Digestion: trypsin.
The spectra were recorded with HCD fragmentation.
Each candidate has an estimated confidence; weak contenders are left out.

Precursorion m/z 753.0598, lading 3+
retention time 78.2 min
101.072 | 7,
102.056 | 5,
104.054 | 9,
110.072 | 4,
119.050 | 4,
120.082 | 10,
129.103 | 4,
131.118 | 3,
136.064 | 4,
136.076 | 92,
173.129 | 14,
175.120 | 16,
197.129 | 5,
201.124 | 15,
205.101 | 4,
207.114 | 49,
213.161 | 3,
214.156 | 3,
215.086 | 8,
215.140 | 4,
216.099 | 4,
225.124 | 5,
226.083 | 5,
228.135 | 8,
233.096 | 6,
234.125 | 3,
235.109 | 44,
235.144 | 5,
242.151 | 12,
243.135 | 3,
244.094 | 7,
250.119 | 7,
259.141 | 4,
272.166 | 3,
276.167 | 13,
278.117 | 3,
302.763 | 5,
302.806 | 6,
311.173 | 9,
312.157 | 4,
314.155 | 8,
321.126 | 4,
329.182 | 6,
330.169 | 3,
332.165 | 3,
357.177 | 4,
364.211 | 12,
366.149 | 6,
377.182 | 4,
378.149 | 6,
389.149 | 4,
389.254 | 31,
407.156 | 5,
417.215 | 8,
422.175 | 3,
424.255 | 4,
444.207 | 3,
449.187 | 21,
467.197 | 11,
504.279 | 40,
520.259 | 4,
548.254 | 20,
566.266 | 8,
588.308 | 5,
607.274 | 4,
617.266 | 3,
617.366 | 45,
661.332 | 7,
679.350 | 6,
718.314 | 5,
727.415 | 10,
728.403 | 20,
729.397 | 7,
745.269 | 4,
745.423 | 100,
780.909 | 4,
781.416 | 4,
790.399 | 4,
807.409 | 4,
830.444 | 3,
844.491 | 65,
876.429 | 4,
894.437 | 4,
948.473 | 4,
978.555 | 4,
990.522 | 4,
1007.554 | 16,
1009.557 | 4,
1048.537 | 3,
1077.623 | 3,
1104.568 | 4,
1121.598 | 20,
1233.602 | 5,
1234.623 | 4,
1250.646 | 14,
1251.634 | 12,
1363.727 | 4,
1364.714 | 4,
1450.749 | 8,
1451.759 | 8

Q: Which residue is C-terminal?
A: The residue is arginine (R).

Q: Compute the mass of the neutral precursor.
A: 2256.158 Da, where the mass equals 3 times (m/z − 1.00728).

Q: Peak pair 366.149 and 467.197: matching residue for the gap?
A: The residue matching the gap of 101.048 is threonine (T), residue mass 101.048.

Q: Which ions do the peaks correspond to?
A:
101.07,immonium Q
102.06,immonium E
104.05,immonium M
136.08,immonium Y
173.13,internal TV-CO
175.12,y1
197.13,internal IT-H2O
201.12,internal TV
205.10,internal MT-CO
207.11,a2
213.16,internal VL
214.16,internal LQ-CO
215.09,internal MT-H2O
215.14,internal IT
216.10,internal QS
225.12,internal IE-H2O
226.08,internal EN-H2O
228.14,internal VQ
233.10,internal MT
235.11,b2
242.15,internal LQ
243.14,internal IE
244.09,internal EN
250.12,internal NY-CO
259.14,y2-NH3
276.17,y2
278.12,internal NY
311.17,internal LQS-H2O
312.16,internal SIE-H2O
314.16,internal MTV-H2O
329.18,internal LQS
330.17,internal SIE
332.17,internal MTV
357.18,internal IEN
364.21,y6-H2O 2+
366.15,b3
377.18,internal NYV
389.15,internal ENY-H2O
389.25,y3
407.16,internal ENY
444.21,internal SIEN
449.19,b4-H2O
467.20,b4
504.28,y4
548.25,b5-H2O
566.27,b5
617.37,y5
679.35,b6
727.42,y6-H2O
728.40,y6-NH3
745.42,y6
780.91,y13-H2O 2+
781.42,y13-H2O 2+ 13C
807.41,b7
844.49,y7
876.43,b8-H2O
894.44,b8
990.52,y8-NH3
1007.55,y8
1104.57,y9-NH3
1121.60,y9
1250.65,y10
1363.73,y11
1450.75,y12
1451.76,y12 13C

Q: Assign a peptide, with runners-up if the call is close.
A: AYMTVLQSIENYVQIDITR
Chance of being right: 99%

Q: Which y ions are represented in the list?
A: y1, y2, y3, y4, y5, y6, y7, y8, y9, y10, y11 and y12.

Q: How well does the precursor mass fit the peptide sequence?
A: By calculation the m/z is 753.0559, which means an error of +5.1 ppm.